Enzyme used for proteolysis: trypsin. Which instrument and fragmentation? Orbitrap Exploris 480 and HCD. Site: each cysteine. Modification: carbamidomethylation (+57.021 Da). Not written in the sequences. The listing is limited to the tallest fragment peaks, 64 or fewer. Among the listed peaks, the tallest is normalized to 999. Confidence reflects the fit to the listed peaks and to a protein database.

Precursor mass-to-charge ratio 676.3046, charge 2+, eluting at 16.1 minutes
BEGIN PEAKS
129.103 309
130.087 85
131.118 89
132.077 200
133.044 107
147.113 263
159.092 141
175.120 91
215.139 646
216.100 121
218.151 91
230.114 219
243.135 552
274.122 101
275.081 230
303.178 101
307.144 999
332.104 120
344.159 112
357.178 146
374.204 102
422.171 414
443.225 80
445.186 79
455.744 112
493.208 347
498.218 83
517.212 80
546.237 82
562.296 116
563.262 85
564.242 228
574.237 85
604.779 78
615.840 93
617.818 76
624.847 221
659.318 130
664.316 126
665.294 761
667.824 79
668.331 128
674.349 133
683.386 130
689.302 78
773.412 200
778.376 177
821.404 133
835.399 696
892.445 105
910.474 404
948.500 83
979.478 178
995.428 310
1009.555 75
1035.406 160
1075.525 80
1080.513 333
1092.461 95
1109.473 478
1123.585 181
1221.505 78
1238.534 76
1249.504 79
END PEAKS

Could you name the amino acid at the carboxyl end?
That is lysine (K).

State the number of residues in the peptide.
Its length is 12 residues.

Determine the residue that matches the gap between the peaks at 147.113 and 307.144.
Gap: 160.031 | Match: cysteine (C) with carbamidomethylation | Residue mass: 160.031

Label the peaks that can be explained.
ion	m/z
y(1)	147.113
y(2)	307.144
y(3)	422.171
y(4)	493.208
y(5)	564.242
y(6)	665.294
y(7)	778.376
y(8)	835.399
y(9)	995.428
y(9)^2	498.218
y(10)	1109.473
b(2)	243.135
b(3)	357.178
b(4)	517.212
y(1)-H2O	129.103
y(1)-NH3	130.087
y(10)-H2O^2	546.237
a(2)	215.139
int. NC	275.081
int. NCG	332.104
int. NCGI	445.186
C(cam) immonium	133.044

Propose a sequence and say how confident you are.
LENCGITAAN(+0.98)CK (99%)

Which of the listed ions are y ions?
y1, y2, y3, y4, y5, y6, y7, y8, y9 and y10.

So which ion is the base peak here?
The signal at m/z 307.144 corresponds to y(2), namely the last 2 residues (CK), charge 1+.